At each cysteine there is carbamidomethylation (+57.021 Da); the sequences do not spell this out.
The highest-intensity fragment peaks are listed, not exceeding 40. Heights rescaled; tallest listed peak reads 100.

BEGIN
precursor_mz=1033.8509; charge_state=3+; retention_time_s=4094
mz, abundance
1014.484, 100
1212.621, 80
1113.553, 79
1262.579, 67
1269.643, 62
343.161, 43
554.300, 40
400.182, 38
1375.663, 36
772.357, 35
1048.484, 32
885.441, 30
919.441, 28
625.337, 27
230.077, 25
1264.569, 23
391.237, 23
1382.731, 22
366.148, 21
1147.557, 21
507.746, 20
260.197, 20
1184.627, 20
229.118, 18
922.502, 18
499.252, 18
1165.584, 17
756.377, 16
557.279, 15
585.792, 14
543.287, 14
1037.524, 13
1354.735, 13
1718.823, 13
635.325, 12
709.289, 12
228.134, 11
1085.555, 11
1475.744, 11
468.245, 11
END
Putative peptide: ASVERNDIEVVGINDLIDVEYMAYMLK 99%
Mods: none
Elemental formula: C136H219N33O45S2
Calculated monoisotopic mass: 3098.5304 Da
Precursor error: +0.1 ppm
Backbone bonds with an ion: 18 of 26
Organism: Aliivibrio salmonicida
Neutral mass: 3098.531 Da
Order not shown by the fragments: A1-R5, N6-D7, N14-L16, L26-K27
Identified fragments:
228.134 internal IN
229.118 internal VE
230.077 internal ND
260.197 y2
343.161 internal NDI
366.148 internal YMA
391.237 y3
400.182 internal GIND
507.746 b9^2+
543.287 b5
554.300 y4
557.279 b10^2+
625.337 y5
635.325 b12^2+
756.377 y6
772.357 b7
885.441 b8
919.441 y7
1014.484 b9
1048.484 y8
1085.555 a10
1113.553 b10
1147.557 y9
1184.627 a11
1212.621 b11
1262.579 y10
1269.643 b12
1354.735 a13
1375.663 y11
1382.731 b13

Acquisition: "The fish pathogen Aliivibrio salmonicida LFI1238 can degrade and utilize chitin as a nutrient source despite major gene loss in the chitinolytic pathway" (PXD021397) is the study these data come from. The origin of the sample is Aliivibrio salmonicida LFI1238. Sample details: strain: LFI1238; medium: minimal medium with 1% beta-chitin as sole carbon source; time: mid-exponential phase. Digested with trypsin. Data were collected with HCD fragmentation on Q Exactive.